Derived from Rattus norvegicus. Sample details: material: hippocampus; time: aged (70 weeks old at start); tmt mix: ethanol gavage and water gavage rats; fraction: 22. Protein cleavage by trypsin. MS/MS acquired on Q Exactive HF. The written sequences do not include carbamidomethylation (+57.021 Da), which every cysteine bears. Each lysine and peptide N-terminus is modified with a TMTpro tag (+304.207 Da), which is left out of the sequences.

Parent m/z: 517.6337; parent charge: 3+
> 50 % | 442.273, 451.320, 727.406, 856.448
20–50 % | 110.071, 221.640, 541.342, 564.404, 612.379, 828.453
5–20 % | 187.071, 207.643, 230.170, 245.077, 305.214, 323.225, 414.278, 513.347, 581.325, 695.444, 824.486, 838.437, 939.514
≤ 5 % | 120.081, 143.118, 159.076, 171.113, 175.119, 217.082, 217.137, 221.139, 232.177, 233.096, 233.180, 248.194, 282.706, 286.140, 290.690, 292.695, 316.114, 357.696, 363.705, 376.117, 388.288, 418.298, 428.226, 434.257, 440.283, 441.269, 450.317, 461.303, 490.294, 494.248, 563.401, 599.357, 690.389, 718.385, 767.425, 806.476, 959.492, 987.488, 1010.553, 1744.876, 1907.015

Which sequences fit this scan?
  HVADEMLK | 99%

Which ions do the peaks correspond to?
110.071 (Imm-H), 143.118 (internal VA-CO), 159.076 (internal AD-CO), 171.113 (internal VA), 187.071 (internal AD), 217.082 (internal DE-CO), 221.640 (b1 2+), 245.077 (internal DE), 282.706 (y2 2+), 286.140 (internal VAD), 305.214 (whole tag), 316.114 (internal ADE), 376.117 (internal DEM), 414.278 (a1), 442.273 (b1), 451.320 (y1), 494.248 (b6 2+), 513.347 (a2), 541.342 (b2), 564.404 (y2), 612.379 (b3), 695.444 (y3), 727.406 (b4), 806.476 (y4-H2O), 824.486 (y4), 828.453 (a5), 838.437 (b5-H2O), 856.448 (b5), 939.514 (y5), 959.492 (a6), 987.488 (b6), 1010.553 (y6)